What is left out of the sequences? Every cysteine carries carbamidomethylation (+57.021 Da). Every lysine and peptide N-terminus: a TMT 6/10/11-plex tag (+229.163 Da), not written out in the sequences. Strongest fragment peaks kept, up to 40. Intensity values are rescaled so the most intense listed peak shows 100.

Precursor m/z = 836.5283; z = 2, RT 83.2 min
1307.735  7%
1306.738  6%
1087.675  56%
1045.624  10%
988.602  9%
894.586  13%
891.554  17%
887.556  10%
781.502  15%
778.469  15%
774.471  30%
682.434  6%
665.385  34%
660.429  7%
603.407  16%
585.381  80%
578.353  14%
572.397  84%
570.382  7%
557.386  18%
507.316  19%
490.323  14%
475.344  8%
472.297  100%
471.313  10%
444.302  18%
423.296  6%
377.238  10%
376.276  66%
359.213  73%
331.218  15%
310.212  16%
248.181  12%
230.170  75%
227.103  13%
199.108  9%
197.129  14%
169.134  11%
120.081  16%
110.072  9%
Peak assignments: 376.276 y1, 507.316 y2, 578.353 y3, 665.385 y4, 778.469 y5, 891.554 y6, 1087.675 y8, 359.213 b1, 472.297 b2, 585.381 b3, 682.434 b4, 781.502 b5, 894.586 b6, 331.218 a1, 444.302 a2, 557.386 a3, 169.134 internal-PV-CO, 197.129 internal-PV, 310.212 internal-LPV, 423.296 internal-LLPV, 230.170 tag ion
Likeliest peptide: ELLPVLISAMK
Probability correct: 99%
Competing matches: none
Formula: C72[13C]8H140N14[15N]2O19S
Mass error: +0.6 ppm
Share of listed intensity explained: 70%
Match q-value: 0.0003
Source protein: Vinculin (Vcl, Q64727)
Organism: Mus musculus
Observed mass: 1671.042 Da

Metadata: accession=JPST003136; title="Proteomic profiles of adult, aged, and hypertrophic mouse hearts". Origin (species): Mus musculus. The study examines how protein isoform usage in the mouse heart changes with age and with isoproterenol-induced pathological hypertrophy, compared with the fetal gene program. Adult and aged mice of both sexes received saline or isoproterenol by osmotic pump for 7 or 14 days. Left ventricle proteomes were multiplexed with TMT 10-plex. Conditions of this sample: strain: C57BL/6J; material: heart left ventricle. Cleavage enzyme: trypsin. The measurements used Q Exactive as the mass spectrometer and HCD for fragmentation.